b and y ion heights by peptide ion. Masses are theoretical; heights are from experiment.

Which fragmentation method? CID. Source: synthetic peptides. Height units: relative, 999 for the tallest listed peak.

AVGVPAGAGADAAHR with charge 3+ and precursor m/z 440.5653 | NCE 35
1. (156.593,1) (y2²⁺)
2. (171.113,53) (b2)
3. (175.119,3) (y1)
4. (192.111,1) (y3²⁺)
5. (227.630,1) (y4²⁺)
6. (228.134,10) (b3)
7. (285.143,2) (y5²⁺)
8. (312.178,1) (y2)
9. (327.203,64) (b4)
10. (349.172,1) (y7²⁺)
11. (383.215,3) (y3)
12. (384.691,1) (y8²⁺)
13. (413.202,6) (y9²⁺)
14. (424.255,5) (b5)
15. (454.252,2) (y4)
16. (495.293,1) (b6)
17. (497.247,393) (y11²⁺)
18. (546.781,12) (y12²⁺)
19. (552.314,1) (b7)
20. (569.279,2) (y5)
21. (573.289,3) (b14²⁺)
22. (575.292,999) (y13²⁺)
23. (623.351,1) (b8)
24. (624.826,6) (y14²⁺)
25. (640.316,1) (y6)
26. (680.373,1) (b9)
27. (697.338,1) (y7)
28. (751.410,1) (b10)
29. (768.375,1) (y8)
30. (825.396,1) (y9)
31. (866.437,1) (b11)
32. (896.433,1) (y10)
33. (937.474,1) (b12)
34. (993.486,1) (y11)

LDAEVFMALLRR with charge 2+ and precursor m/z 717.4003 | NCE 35
1. (229.118,8) (b2)
2. (300.155,10) (b3)
3. (331.220,5) (y2)
4. (380.237,5) (y6²⁺)
5. (429.198,12) (b4)
6. (444.304,7) (y3)
7. (453.771,13) (y7²⁺)
8. (503.305,112) (y8²⁺)
9. (528.266,7) (b5)
10. (557.388,9) (y4)
11. (567.826,9) (y9²⁺)
12. (603.345,999) (y10²⁺)
13. (628.425,11) (y5)
14. (630.344,9) (b11²⁺)
15. (660.858,26) (y11²⁺)
16. (675.335,20) (b6)
17. (759.466,10) (y6)
18. (806.375,3) (b7)
19. (877.412,16) (b8)
20. (906.534,23) (y7)
21. (990.496,15) (b9)
22. (1005.603,4) (y8)
23. (1103.581,5) (b10)
24. (1134.645,1) (y9)
25. (1205.682,1) (y10)
26. (1259.682,64) (b11)
27. (1320.709,1) (y11)

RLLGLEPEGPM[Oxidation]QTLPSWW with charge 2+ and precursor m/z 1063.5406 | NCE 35
1. (383.277,17) (b3)
2. (391.176,77) (y2)
3. (440.298,13) (b4)
4. (478.208,8) (y3)
5. (483.274,1) (b9²⁺)
6. (553.382,74) (b5)
7. (575.261,595) (y4)
8. (605.318,1) (b11²⁺)
9. (669.348,1) (b12²⁺)
10. (682.425,422) (b6)
11. (688.345,63) (y5)
12. (776.414,56) (b14²⁺)
13. (779.477,13) (b7)
14. (789.393,11) (y6)
15. (824.940,21) (b15²⁺)
16. (908.520,167) (b8)
17. (917.452,16) (y7)
18. (965.541,52) (b9)
19. (1161.540,34) (y9)
20. (1209.630,26) (b11)
21. (1218.561,92) (y10)
22. (1337.688,47) (b12)
23. (1347.604,4) (y11)
24. (1438.736,86) (b13)
25. (1444.657,273) (y12)
26. (1551.820,999) (b14)
27. (1573.699,40) (y13)
28. (1648.873,2) (b15)
29. (1686.783,3) (y14)
30. (1735.905,26) (b16)
31. (1743.805,20) (y15)
32. (1856.889,10) (y16)
33. (1921.984,1) (b17)

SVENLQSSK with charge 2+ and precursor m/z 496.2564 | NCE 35
1. (147.113,24) (y1)
2. (187.108,250) (b2)
3. (225.121,22) (y4²⁺)
4. (234.145,39) (y2)
5. (316.150,52) (b3)
6. (321.177,262) (y3)
7. (403.206,122) (y7²⁺)
8. (430.193,38) (b4)
9. (449.235,199) (y4)
10. (452.740,20) (y8²⁺)
11. (543.277,111) (b5)
12. (562.320,69) (y5)
13. (671.336,95) (b6)
14. (676.362,218) (y6)
15. (758.368,26) (b7)
16. (805.405,999) (y7)
17. (845.400,31) (b8)
18. (904.473,3) (y8)

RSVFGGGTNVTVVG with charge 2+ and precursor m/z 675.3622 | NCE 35
1. (244.140,3) (b2)
2. (274.176,12) (y3)
3. (331.174,2) (b7²⁺)
4. (343.209,11) (b3)
5. (375.224,24) (y4)
6. (474.292,7) (y5)
7. (488.254,19) (b10²⁺)
8. (490.277,14) (b4)
9. (538.778,58) (b11²⁺)
10. (547.299,16) (b5)
11. (588.312,541) (b12²⁺)
12. (588.335,541) (y6)
13. (604.320,17) (b6)
14. (637.846,999) (b13²⁺)
15. (661.342,12) (b7)
16. (689.383,1) (y7)
17. (746.404,1) (y8)
18. (762.389,9) (b8)
19. (803.426,4) (y9)
20. (860.447,16) (y10)
21. (876.432,19) (b9)
22. (975.501,72) (b10)
23. (1007.516,10) (y11)
24. (1076.548,47) (b11)
25. (1106.584,2) (y12)
26. (1175.617,113) (b12)
27. (1193.616,2) (y13)

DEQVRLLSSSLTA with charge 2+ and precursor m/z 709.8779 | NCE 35
1. (245.077,7) (b2)
2. (304.187,18) (y3)
3. (371.198,13) (b6²⁺)
4. (373.135,70) (b3)
5. (391.219,62) (y4)
6. (427.740,8) (b7²⁺)
7. (471.256,12) (b8²⁺)
8. (472.204,23) (b4)
9. (474.280,7) (y9²⁺)
10. (478.251,75) (y5)
11. (514.772,6) (b9²⁺)
12. (558.288,102) (b10²⁺)
13. (565.283,389) (y6)
14. (587.843,76) (y11²⁺)
15. (614.830,284) (b11²⁺)
16. (628.305,69) (b5)
17. (652.364,184) (y12²⁺)
18. (665.354,999) (b12²⁺)
19. (678.367,68) (y7)
20. (741.389,67) (b6)
21. (791.451,45) (y8)
22. (854.473,795) (b7)
23. (941.505,262) (b8)
24. (947.552,49) (y9)
25. (1028.537,285) (b9)
26. (1046.620,15) (y10)
27. (1115.569,148) (b10)
28. (1174.679,10) (y11)
29. (1228.653,364) (b11)

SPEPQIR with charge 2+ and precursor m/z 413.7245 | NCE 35
1. (175.119,126) (y1)
2. (185.092,187) (b2)
3. (257.161,25) (y4²⁺)
4. (288.203,131) (y2)
5. (314.135,343) (b3)
6. (321.682,24) (y5²⁺)
7. (370.208,299) (y6²⁺)
8. (416.262,6) (y3)
9. (513.314,999) (y4)
10. (539.246,14) (b5)
11. (642.357,269) (y5)
12. (652.330,25) (b6)
13. (739.410,8) (y6)

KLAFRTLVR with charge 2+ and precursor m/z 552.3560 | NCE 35
1. (175.119,416) (y1)
2. (242.186,55) (b2)
3. (274.187,57) (y2)
4. (313.223,57) (b3)
5. (359.224,28) (b6²⁺)
6. (387.271,119) (y3)
7. (396.248,124) (y6²⁺)
8. (431.767,223) (y7²⁺)
9. (460.292,50) (b4)
10. (465.300,116) (b8²⁺)
11. (488.309,603) (y8²⁺)
12. (488.319,603) (y4)
13. (616.393,166) (b5)
14. (644.420,74) (y5)
15. (717.441,58) (b6)
16. (791.489,54) (y6)
17. (830.525,134) (b7)
18. (862.526,140) (y7)
19. (929.593,999) (b8)
20. (975.610,205) (y8)